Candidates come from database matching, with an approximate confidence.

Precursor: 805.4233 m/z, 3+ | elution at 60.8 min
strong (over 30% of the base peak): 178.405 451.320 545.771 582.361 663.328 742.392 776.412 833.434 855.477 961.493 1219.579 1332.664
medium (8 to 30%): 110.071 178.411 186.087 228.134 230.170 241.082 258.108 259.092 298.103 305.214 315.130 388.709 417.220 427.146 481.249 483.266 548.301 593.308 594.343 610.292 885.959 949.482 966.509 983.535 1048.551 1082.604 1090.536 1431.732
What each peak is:
internal GQ 186.09
internal VQ 228.13
internal EE-H2O 241.08
internal QE 258.11
internal EE 259.09
intact tag 305.21
internal GQE 315.13
y1 451.32
b2 548.30
y2 582.36
b3 663.33
y3 742.39
b4 776.41
b5 833.43
y4 855.48
b6 961.49
y5-NH3 966.51
y5 983.54
y6 1082.60
b7 1090.54
b8 1219.58
b9 1332.66
b10 1431.73
Sequences that fit:
* (+304.21)-NEDLGQEEIVQLC(+57.02)MK(+304.21) (prob. 0.99)
Mods: a TMTpro tag on the N-terminus, carbamidomethylation on C13 and a TMTpro tag on K15 | Elemental formula: C90[13C]14H174N22[15N]4O34S2 | Precursor error: +0.1 ppm | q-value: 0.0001 | Source protein: Glutamine and serine-rich protein 1 (QSER1, Q2KHR3) | Protein positions: 1697-1711

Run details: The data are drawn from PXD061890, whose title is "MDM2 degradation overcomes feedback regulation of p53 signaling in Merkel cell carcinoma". The material is from Homo sapiens. Proteins were cut into peptides with trypsin. The mass spectrometer used was Orbitrap Fusion Lumos, with HCD as the fragmentation method.